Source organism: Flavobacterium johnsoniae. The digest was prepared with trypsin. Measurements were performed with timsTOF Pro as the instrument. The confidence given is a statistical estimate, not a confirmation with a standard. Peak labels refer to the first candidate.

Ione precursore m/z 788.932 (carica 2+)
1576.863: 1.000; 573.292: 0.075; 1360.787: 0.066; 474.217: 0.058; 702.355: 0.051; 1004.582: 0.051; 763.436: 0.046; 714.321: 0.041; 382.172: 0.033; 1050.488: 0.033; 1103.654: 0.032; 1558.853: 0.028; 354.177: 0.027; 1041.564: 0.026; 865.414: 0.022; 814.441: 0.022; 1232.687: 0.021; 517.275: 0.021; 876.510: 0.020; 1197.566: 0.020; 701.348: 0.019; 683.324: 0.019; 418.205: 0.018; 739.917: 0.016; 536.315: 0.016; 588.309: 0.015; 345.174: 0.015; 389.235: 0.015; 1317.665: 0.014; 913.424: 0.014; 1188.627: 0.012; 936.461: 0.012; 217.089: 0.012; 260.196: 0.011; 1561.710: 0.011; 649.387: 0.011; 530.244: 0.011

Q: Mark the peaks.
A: 260.196 y(2), 345.174 b(3), 389.235 y(3), 474.217 b(4), 536.315 y(4), 573.292 b(5), 649.387 y(5), 683.324 b(6)-H2O, 701.348 b(6), 763.436 y(6), 814.441 b(7), 876.510 y(7), 1004.582 y(8), 1041.564 b(9), 1103.654 y(9), 1188.627 b(10), 1232.687 y(10), 1317.665 b(11), 1360.787 y(11), 1576.863 prec

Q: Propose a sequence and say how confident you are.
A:
- TDKEVQINIFEIK, probability 99%

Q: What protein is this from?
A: Small ribosomal subunit protein uS3 (rpsC, A5FMZ4), residues 94 to 106.